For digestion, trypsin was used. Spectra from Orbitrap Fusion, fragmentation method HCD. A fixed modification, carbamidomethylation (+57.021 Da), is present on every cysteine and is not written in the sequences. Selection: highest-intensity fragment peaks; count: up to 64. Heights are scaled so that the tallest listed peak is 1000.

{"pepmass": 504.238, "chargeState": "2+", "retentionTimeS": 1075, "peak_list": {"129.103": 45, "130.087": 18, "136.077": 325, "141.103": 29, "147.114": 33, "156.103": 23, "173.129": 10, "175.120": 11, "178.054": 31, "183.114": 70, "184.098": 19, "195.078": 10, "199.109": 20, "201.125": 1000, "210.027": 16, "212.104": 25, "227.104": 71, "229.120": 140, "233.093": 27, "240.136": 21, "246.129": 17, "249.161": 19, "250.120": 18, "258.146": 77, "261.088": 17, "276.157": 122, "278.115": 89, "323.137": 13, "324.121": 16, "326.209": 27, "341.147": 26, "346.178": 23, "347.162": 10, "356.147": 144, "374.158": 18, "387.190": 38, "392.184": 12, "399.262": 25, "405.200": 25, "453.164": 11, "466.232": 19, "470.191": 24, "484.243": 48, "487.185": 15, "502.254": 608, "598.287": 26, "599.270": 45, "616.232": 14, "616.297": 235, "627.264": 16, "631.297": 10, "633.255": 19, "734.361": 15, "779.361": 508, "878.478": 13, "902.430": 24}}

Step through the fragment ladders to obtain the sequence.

With m/z 504.238 and charge 2+, the precursor has a neutral mass of 1006.461 Da.

y-ion ladder, read starting at the C-terminus, from H2O plus a proton (19.018):
y1 147.114: +128.096 = K
y2 276.157: +129.043 = E
y3 405.200: +129.043 = E
y4 502.254: +97.054 = P
y5 616.297: +114.043 = N
y6 779.361: +163.064 = Y
Beyond the last y ion, up to the whole peptide (MH+): 228.11 = a gap, perhaps D + L/I, or E + V, or M + P

From a start of one proton (1.007), the b ions read from the N-terminal end:
b2 229.120: +228.113 = a gap, perhaps D + L/I, or E + V, or M + P
b3 392.184: +163.064 = Y

That gives (228.113 Da)YNPEEK; these steps do not settle the rest.

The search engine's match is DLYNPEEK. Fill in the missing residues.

228.113: DL, 228.111 by calculation
The peptide's calculated mass is 1006.461 Da.

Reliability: high
Ions assigned:
| m/z | ion |
|---|---|
| 147.11 | y1 |
| 276.16 | y2 |
| 405.20 | y3 |
| 502.25 | y4 |
| 616.30 | y5 |
| 779.36 | y6 |
| 229.12 | b2 |
| 392.18 | b3 |
| 129.10 | y1-H2O |
| 130.09 | y1-NH3 |
| 258.15 | y2-H2O |
| 387.19 | y3-H2O |
| 484.24 | y4-H2O |
| 598.29 | y5-H2O |
| 599.27 | y5-NH3 |
| 201.13 | a2 |
| 199.11 | int PE-CO |
| 212.10 | int NP |
| 227.10 | int PE |
| 250.12 | int YN-CO |
| 278.12 | int YN |
| 323.14 | int NPE-H2O |
| 341.15 | int NPE |
| 356.15 | int PEE |
| 470.19 | int NPEE |
| 136.08 | imm(Y) |